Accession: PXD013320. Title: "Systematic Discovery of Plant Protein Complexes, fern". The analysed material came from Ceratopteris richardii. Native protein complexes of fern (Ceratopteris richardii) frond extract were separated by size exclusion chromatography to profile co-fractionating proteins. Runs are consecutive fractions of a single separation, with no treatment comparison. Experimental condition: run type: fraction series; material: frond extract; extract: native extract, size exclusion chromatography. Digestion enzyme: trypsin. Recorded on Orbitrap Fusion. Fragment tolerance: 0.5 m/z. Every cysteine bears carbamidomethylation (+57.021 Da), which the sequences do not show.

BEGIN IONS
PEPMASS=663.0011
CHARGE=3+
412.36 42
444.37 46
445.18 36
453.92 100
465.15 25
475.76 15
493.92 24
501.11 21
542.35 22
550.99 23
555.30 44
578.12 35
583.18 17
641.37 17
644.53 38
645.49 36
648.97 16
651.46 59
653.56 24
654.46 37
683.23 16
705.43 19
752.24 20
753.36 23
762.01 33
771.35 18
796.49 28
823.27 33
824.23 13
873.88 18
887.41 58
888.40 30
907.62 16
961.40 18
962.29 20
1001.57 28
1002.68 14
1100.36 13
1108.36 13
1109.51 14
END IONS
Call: HVAENSNAYNPVLLSSGSK (fairly confident)
PTMs: none; Elemental formula: C85H135N25O30; Calculated mass: 1985.9807 Da; Intensity explained: 46%; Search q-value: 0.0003; Precursor neutral mass: 1985.981 Da; Residues the ladder does not order: H1-N7, P11-V12, S15-K19
Peak annotations:
| m/z | ion |
|---|---|
| 465.15 | y5+ |
| 578.12 | y6+ |
| 887.41 | y9+ |
| 444.37 | y9++ |
| 1001.57 | y10+ |
| 501.11 | y10++ |
| 583.18 | y11++ |
| 752.24 | b7+ |
| 823.27 | b8+ |
| 412.36 | b8++ |
| 493.92 | b9++ |
| 1100.36 | b10+ |
| 648.97 | b12++ |
| 705.43 | b13++ |
| 762.01 | b14++ |
| 796.49 | b15-H2O++ |
| 824.23 | b8+ 13C |
| 888.40 | y9+ 13C |
| 1002.68 | y10+ 13C |